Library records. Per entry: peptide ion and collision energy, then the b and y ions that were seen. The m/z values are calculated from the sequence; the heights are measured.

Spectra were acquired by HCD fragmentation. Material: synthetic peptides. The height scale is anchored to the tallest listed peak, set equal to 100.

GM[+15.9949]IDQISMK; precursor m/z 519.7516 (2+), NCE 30
147.113   23 [y1];
205.064   78 [b2];
278.153   11 [y2];
318.148   6 [b3];
365.185   39 [y3];
478.269   13 [y4];
491.241   5 [y8++];
606.328   18 [y5];
721.355   68 [y6];
834.439   100 [y7]

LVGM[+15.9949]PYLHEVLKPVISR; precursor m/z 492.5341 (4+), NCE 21
213.160   19 [b2];
286.182   4 [y5++];
417.217   2 [b4];
517.640   29 [y13+++];
566.652   4 [y14+++];
571.356   4 [y5];
585.659   100 [y15+++];
589.356   3 [y10++];
618.682   22 [y16+++];
645.898   2 [y11++];
775.956   34 [y13++]

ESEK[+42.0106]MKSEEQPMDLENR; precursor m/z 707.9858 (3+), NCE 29
175.119   3 [y1];
217.082   6 [b2];
289.162   11 [y2];
346.124   1 [b3];
418.204   7 [y3];
437.708   48 [y7++];
516.230   2 [b4];
531.289   18 [y4];
646.315   35 [y5];
738.343   5 [y12++];
777.356   22 [y6];
803.864   4 [y13++];
874.409   100 [y7];
888.916   5 [y14++];
953.438   2 [y15++];
974.419   6 [b16++];
991.440   2 [b8];
1120.483   8 [b9];
1248.541   7 [b10]